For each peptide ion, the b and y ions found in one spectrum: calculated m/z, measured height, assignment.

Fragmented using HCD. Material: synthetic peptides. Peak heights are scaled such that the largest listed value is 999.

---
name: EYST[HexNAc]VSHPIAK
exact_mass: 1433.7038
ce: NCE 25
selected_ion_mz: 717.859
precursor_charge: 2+
Mz: [147.113, 293.113, 428.287, 652.378, 1055.573, 1142.605]
intensity: [170, 220, 999, 789, 270, 270]
ann: ["y1", "b2", "y4", "y6", "y8", "y9"]

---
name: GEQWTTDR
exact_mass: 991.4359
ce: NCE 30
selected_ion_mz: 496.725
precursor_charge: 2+
Mz: [175.119, 187.071, 246.624, 290.146, 315.130, 391.194, 403.693, 492.241, 501.209, 678.321, 806.379]
intensity: [210, 370, 20, 80, 210, 300, 30, 829, 40, 999, 360]
ann: ["y1", "b2", "y4²⁺", "y2", "b3", "y3", "y6²⁺", "y4", "b4", "y5", "y6"]

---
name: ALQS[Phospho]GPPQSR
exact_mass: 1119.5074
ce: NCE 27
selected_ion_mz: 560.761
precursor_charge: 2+
Mz: [175.119, 185.128, 262.151, 292.661, 313.187, 390.210, 468.700, 487.262, 525.242, 584.315, 641.337, 808.335, 936.393]
intensity: [150, 529, 460, 130, 220, 120, 999, 420, 320, 699, 809, 859, 120]
ann: ["y1", "b2", "y2", "y5²⁺", "b3", "y3", "y8²⁺", "y4", "y9²⁺", "y5", "y6", "y7", "y8"]

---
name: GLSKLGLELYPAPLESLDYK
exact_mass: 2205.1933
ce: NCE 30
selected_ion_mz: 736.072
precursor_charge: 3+
Mz: [147.113, 171.113, 310.176, 386.240, 399.740, 425.203, 456.282, 482.753, 499.324, 518.271, 538.287, 556.345, 566.798, 625.319, 648.330, 669.429, 754.362, 798.472, 867.446, 911.556, 964.499, 1035.536, 1074.619, 1132.589, 1242.709, 1295.652]
intensity: [50, 50, 260, 20, 40, 40, 30, 639, 80, 50, 30, 30, 240, 170, 50, 90, 200, 470, 120, 629, 999, 170, 280, 869, 40, 20]
ann: ["y1", "b2", "y2", "b4", "b8²⁺", "y3", "b9²⁺", "y8²⁺", "b5", "y9²⁺", "y4", "b6", "y10²⁺", "y5", "y11²⁺", "b7", "y6", "b8", "y7", "b9", "y8", "y9", "b10", "y10", "b12", "y11"]

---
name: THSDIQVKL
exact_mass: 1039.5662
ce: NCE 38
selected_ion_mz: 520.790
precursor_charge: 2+
Mz: [132.102, 239.114, 260.197, 326.146, 359.265, 441.173, 470.267, 487.324, 554.257, 600.408, 682.315, 781.384, 802.467]
intensity: [30, 999, 569, 140, 110, 470, 60, 50, 460, 50, 450, 80, 150]
ann: ["y1", "b2", "y2", "b3", "y3", "b4", "y8²⁺", "y4", "b5", "y5", "b6", "b7", "y7"]